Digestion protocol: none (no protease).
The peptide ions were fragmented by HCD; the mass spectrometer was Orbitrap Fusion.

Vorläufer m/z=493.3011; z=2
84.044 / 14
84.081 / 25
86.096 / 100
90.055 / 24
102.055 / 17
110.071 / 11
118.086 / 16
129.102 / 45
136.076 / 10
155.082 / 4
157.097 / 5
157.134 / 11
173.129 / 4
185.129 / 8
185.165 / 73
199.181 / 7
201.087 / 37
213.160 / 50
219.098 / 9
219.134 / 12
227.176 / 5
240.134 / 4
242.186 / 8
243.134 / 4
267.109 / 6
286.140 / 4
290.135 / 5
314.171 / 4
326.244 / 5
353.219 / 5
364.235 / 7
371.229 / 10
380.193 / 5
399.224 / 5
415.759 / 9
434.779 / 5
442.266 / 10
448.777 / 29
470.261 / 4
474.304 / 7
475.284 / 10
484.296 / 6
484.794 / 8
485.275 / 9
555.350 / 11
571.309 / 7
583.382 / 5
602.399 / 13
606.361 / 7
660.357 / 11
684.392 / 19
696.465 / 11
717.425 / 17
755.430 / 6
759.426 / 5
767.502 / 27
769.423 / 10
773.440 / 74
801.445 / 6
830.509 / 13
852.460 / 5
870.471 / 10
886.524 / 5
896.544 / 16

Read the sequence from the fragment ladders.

Since the precursor at m/z 493.3011 has charge 2+, its neutral mass is 984.588 Da.

y ions read from the C-terminal end; the starting point is water plus a proton (19.018):
y1 90.055: +71.037 = A
y2 219.098: +129.043 = E
y3 290.135: +71.037 = A
y? 660.357: +370.222 = a gap, not read here
y? 773.440: +113.083 = L/I
y? 886.524: +113.084 = L/I
Between the last y ion and the whole peptide (MH+): 99.07 = V

The b-ion series, read from the N-terminus, with a start of 1.007 (one proton):
b2 213.160: +212.153 = a mass that would fit L/I + V
b3 326.244: +113.084 = L/I
b5 583.382: +257.138 = a mass that would fit E + K, or R + T
b6 696.465: +113.083 = L/I
b7 767.502: +71.037 = A
b8 896.544: +129.042 = E
MH+ less water exceeds the last b ion by 71.04, corresponding to A

Partial sequence: VLL[257.138]LAEA. I and L are not distinguished.

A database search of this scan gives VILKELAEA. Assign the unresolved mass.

The gap of 257.138 is KE, calculated 257.138.
The peptide's calculated mass is 984.586 Da.

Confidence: very high
Ion assignments:
Imm-E-H2O	84.04
Imm-K-NH3	84.08
Imm-L/I	86.10
y1	90.06
Imm-E	102.06
int. LA-CO	157.13
int. LA	185.13
a2	185.17
int. IL-CO	199.18
y2-H2O	201.09
b2	213.16
y2	219.10
int. IL	227.18
int. LK	242.19
int. EL	243.13
y3	290.14
int. ELA	314.17
b3	326.24
int. LKE-H2O	353.22
int. LKE	371.23
int. KELA	442.27
b8++	448.78
precursor-H2O++	484.30
b5	583.38
y6	660.36
b6	696.47
y7-H2O	755.43
b7	767.50
y7	773.44
y8	886.52
b8	896.54
Apparently also in the isolation window: GVLDKLRSV (2+, m/z 493.80): y1 118.09, b2 157.10, y4 474.30, y5 602.40, y6 717.43, y7 830.51